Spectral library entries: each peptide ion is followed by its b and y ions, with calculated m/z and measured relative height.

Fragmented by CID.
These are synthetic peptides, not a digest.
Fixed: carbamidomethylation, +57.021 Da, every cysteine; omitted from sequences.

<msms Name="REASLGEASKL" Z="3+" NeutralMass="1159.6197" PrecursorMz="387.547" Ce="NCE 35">
<mzs>132.102 143.579 209.637 260.197 274.158 279.156 286.151 302.669 307.666 347.229 357.188 359.211 372.188 407.706 418.266 444.220 451.222 515.270 547.309 557.304 604.330 614.326 743.368 814.405 901.437</mzs>
<intensities>0.160 0.060 0.010 0.050 0.130 0.130 0.030 0.610 0.680 0.290 0.020 0.130 0.660 0.390 0.760 0.120 0.040 1.000 0.250 0.490 0.230 0.130 0.060 0.020 0.030</intensities>
<ion>"y(1)" "b(2) 2+" "y(4) 2+" "y(2)" "y(5) 2+" "b(5) 2+" "b(2)" "y(6) 2+" "b(6) 2+" "y(3)" "b(3)" "y(7) 2+" "b(7) 2+" "b(8) 2+" "y(4)" "b(4)" "b(9) 2+" "b(10) 2+" "y(5)" "b(5)" "y(6)" "b(6)" "b(7)" "b(8)" "b(9)"</ion>
</msms>

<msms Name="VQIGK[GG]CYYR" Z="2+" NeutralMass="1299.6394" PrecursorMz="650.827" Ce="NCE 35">
<mzs>228.134 338.182 341.218 398.240 452.211 480.721 501.246 537.263 563.771 601.293 640.378 661.276 800.408 903.414 960.436 963.472 1073.520 1126.535</mzs>
<intensities>0.340 0.100 0.140 0.010 0.050 0.070 0.090 0.900 0.030 0.160 0.180 0.350 0.050 0.130 0.930 0.050 1.000 0.100</intensities>
<ion>"b(2)" "y(2)" "b(3)" "b(4)" "y(5) 2+" "y(6) 2+" "y(3)" "y(7) 2+" "b(8) 2+" "y(8) 2+" "b(5)" "y(4)" "b(6)" "y(5)" "y(6)" "b(7)" "y(7)" "b(8)"</ion>
</msms>

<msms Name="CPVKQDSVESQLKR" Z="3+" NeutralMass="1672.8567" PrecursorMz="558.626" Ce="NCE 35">
<mzs>175.119 208.653 243.131 258.091 272.682 303.214 316.198 357.159 364.673 380.719 408.189 416.298 430.253 457.724 473.769 485.254 522.245 531.283 544.357 565.761 595.312 613.313 629.790 631.389 659.360 686.332 708.894 728.340 750.380 757.420 760.431 815.372 859.500 914.440 946.532 1043.483</mzs>
<intensities>0.235 0.029 0.088 0.147 0.059 0.177 0.618 0.382 0.088 0.177 0.118 0.353 0.147 0.059 0.882 0.294 0.294 0.265 0.323 0.029 0.294 0.118 0.118 0.853 0.412 0.118 0.471 0.294 0.059 0.235 1.000 0.147 0.118 0.147 0.088 0.118</intensities>
<ion>"y(1)" "y(3) 2+" "b(4) 2+" "b(2)" "y(4) 2+" "y(2)" "y(5) 2+" "b(3)" "b(6) 2+" "y(6) 2+" "b(7) 2+" "y(3)" "y(7) 2+" "b(8) 2+" "y(8) 2+" "b(4)" "b(9) 2+" "y(9) 2+" "y(4)" "b(10) 2+" "y(10) 2+" "b(5)" "b(11) 2+" "y(5)" "y(11) 2+" "b(12) 2+" "y(12) 2+" "b(6)" "b(13) 2+" "y(13) 2+" "y(6)" "b(7)" "y(7)" "b(8)" "y(8)" "b(9)"</ion>
</msms>

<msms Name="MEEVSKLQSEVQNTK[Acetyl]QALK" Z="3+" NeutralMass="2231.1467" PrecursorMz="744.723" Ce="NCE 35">
<mzs>260.197 261.090 315.203 331.234 352.668 390.133 409.210 422.748 459.293 473.239 486.777 489.201 536.311 576.233 581.276 600.833 629.398 630.811 644.349 694.840 704.328 708.378 730.446 751.861 764.920 802.385 817.412 828.968 844.489 872.484 887.438 922.018 945.471 951.467 972.547 986.986 1032.503 1043.528 1051.060 1071.616 1161.546 1200.658 1260.614 1287.690 1388.673 1502.716</mzs>
<intensities>0.050 0.120 0.020 0.070 0.010 0.100 0.010 0.050 0.160 0.040 0.130 0.110 0.110 0.060 0.280 0.020 0.270 0.310 0.180 0.250 0.080 0.090 0.210 0.020 0.050 0.250 0.080 0.070 0.510 0.340 0.120 0.240 0.260 0.170 0.500 0.940 0.050 1.000 0.170 0.100 0.150 0.020 0.140 0.040 0.050 0.010</intensities>
<ion>"y(2)" "b(2)" "y(5) 2+" "y(3)" "b(6) 2+" "b(3)" "b(7) 2+" "y(7) 2+" "y(4)" "b(8) 2+" "y(8) 2+" "b(4)" "y(9) 2+" "b(5)" "b(10) 2+" "y(10) 2+" "y(5)" "b(11) 2+" "y(11) 2+" "b(12) 2+" "b(6)" "y(12) 2+" "y(6)" "b(13) 2+" "y(13) 2+" "b(14) 2+" "b(7)" "y(14) 2+" "y(7)" "y(15) 2+" "b(15) 2+" "y(16) 2+" "b(8)" "b(16) 2+" "y(8)" "b(17) 2+" "b(9)" "b(18) 2+" "y(18) 2+" "y(9)" "b(10)" "y(10)" "b(11)" "y(11)" "b(12)" "b(13)"</ion>
</msms>